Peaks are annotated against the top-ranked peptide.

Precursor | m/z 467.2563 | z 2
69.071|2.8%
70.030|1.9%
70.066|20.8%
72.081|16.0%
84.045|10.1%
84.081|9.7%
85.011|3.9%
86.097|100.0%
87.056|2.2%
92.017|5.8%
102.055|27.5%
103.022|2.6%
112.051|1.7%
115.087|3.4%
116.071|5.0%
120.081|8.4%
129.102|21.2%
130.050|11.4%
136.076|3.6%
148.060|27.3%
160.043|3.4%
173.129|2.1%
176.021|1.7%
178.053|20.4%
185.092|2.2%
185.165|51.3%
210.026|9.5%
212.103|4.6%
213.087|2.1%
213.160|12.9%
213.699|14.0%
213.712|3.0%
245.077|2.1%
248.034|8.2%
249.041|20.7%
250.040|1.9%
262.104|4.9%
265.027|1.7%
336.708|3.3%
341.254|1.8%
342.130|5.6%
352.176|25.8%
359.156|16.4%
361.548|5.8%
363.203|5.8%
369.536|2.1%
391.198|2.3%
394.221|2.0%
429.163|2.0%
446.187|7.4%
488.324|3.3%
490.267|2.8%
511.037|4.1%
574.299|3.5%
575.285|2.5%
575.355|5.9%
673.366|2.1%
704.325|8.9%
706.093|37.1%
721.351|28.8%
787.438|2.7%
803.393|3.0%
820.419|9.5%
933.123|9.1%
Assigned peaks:
- y1, 148.060
- y2, 262.104
- y3, 359.156
- y4, 446.187
- y6, 721.351
- y7, 820.419
- b2, 213.160
- b3, 341.254
- b4, 488.324
- b5, 575.355
- b6++, 336.708
- y1-H2O, 130.050
- y2-NH3, 245.077
- y3-NH3, 342.130
- y4-NH3, 429.163
- y6-NH3, 704.325
- y6-H2O++, 352.176
- y7-NH3, 803.393
- a2, 185.165
- int(SP), 185.092
- int(PN), 212.103
- int(KFS), 363.203
- imm. P, 70.066
- imm. V, 72.081
- imm. E-H2O, 84.045
- imm. K-NH3, 84.081
- imm. L/I, 86.097
- imm. N, 87.056
- imm. E, 102.055
- imm. F, 120.081
Candidates, best first:
#1 IVKFSPNE (confidence 99%)
Elemental formula: C43H68N10O13 | Mass error: +1.4 ppm | Backbone bonds with an ion: 7 of 7 | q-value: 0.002 | Source protein: Glutamyl endopeptidase (sspA, P0C1U8) | Protein positions: 164-171 | Organism: Staphylococcus aureus | Measured neutral mass: 932.498 Da | Order not shown by the fragments: none

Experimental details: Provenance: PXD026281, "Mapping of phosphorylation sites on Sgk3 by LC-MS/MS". Species of origin: Homo sapiens. Affinity- and ion-exchange-purified Sgk3 was reduced, alkylated with iodoacetamide, digested with GluC in urea/ammonium bicarbonate, and desalted on C18 stagetips. Nano-LC on a C18 column with a 60 min gradient, then data-dependent HCD on a Q Exactive HF or HF-X. Experimental condition: strain: Sf9 insect cells (expression host); material: purified recombinant Sgk3 protein; extract: GluC digest. Digestion protease: Glu-C. Fragment m/z values are singly charged equivalents where a charge could be assigned, and as recorded otherwise.